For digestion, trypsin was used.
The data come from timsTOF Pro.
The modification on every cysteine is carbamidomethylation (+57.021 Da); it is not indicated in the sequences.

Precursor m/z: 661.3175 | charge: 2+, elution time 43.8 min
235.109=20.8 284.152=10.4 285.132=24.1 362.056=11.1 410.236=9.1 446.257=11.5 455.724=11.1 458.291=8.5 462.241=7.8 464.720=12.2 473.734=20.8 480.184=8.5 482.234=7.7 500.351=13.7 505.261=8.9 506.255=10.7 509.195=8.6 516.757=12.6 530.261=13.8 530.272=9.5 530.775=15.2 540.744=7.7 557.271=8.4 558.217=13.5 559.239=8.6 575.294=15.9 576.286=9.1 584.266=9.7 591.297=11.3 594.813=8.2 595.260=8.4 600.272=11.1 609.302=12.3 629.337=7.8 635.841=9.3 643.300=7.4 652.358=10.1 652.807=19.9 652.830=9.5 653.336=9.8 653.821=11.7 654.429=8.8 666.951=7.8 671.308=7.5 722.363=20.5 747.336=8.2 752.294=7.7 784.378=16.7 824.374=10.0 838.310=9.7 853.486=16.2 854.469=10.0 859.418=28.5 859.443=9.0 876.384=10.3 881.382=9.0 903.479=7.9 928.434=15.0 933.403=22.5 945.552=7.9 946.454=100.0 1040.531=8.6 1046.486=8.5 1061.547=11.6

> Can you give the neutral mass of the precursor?
Applying (m/z − 1.00728) × 2 yields 1320.620 Da.

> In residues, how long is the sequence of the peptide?
The peptide is 11 residues long.

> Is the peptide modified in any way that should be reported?
None.

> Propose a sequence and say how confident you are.
DFISHFEGLEK, 99%

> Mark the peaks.
- y8, 946.454
- y7, 859.418
- b8, 933.403
- a2, 235.109
- y8++, 473.734
- y6, 722.363
- p-NH3++, 652.807
- y5, 575.294
- y8-H2O, 928.434
- y8-H2O++, 464.720
- y4, 446.257
- b5, 600.272
- b7, 876.384
- y9++, 530.272
- b9, 1046.486
- b6, 747.336

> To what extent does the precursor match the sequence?
The expected m/z is 661.3248, making the error -11.0 ppm.

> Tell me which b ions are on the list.
b5, b6, b7, b8 and b9.

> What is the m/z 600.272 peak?
The ion b5 accounts for m/z 600.272: the first 5 residues (DFISH), charge 1+.